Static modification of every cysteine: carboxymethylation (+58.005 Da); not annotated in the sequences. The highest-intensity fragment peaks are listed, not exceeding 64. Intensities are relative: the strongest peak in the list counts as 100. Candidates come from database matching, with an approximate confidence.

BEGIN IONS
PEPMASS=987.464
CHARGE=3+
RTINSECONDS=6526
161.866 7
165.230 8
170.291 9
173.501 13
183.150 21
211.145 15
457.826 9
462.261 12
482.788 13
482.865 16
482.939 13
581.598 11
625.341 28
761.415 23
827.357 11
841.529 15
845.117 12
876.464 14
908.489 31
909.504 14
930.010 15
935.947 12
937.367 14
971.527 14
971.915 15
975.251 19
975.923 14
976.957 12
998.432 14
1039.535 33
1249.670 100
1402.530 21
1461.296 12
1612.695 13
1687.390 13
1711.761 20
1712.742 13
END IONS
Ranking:
- DISVLQCHGDCDPLVPLMFGSLTVER - about even, 60%
- something unlisted - about even, 40%
Explained peaks: 625.341 = y11^2+; 761.415 = y7; 908.489 = y8; 1039.535 = y9; 1249.670 = y11; 1402.530 = b12; 1612.695 = b14; 1711.761 = b15

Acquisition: The sample is from Mus musculus. Proteomes of naive CD4+ T cells from eIF4E-BP1/2 double knockout and wild type mice are compared before and after 48 h TCR stimulation. The design tests the effect of loss of the eIF4E-binding proteins and of T cell stimulation. Sorted naive CD4+ T cells lysed in RIPA, run into a stacking gel band, reduced, alkylated, trypsin digested; nanoLC (C18, 3 h gradient) on Orbitrap Fusion, HCD. Conditions of this sample: material: CD4+ T cells. The digest was prepared with trypsin. The instrument in this experiment was Orbitrap Fusion.